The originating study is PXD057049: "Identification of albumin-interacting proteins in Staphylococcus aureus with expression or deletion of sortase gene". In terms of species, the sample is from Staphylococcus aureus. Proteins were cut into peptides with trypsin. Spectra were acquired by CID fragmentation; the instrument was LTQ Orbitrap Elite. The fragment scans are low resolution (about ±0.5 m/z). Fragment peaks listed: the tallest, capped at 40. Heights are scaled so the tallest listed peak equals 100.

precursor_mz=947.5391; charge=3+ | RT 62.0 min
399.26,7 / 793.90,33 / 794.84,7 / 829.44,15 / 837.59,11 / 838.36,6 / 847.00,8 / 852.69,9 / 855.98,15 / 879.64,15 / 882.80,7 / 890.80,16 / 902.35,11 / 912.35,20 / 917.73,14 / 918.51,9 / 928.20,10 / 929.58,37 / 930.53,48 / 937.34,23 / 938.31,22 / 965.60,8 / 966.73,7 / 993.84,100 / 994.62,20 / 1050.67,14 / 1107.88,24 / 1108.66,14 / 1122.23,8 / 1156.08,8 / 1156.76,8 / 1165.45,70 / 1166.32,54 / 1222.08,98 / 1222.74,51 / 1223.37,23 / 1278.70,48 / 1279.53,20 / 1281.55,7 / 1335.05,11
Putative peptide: TAIIIDDIIDTAGTITLAAQALKDKGAK (very likely, 90%)
PTMs: none; Chemical formula: C125H218N32O42; Calculated monoisotopic mass: 2839.5906 Da; Error: +1.7 ppm; Bonds covered: 10 of 27; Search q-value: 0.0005; Taxon: Staphylococcus aureus; Order not fixed by the main ion series: T1-A2, D7-I8, G13-K28
Annotation: 399.26 b4, 793.90 y16²⁺, 829.44 y17²⁺, 837.59 b8-H2O, 852.69 y25³⁺, 879.64 y18²⁺, 928.20 y19-H2O²⁺, 937.34 y19²⁺, 993.84 y20²⁺, 1107.88 y22²⁺, 1156.08 y23-H2O²⁺, 1165.45 y23²⁺, 1222.08 y24²⁺, 1278.70 y25²⁺, 1335.05 y26²⁺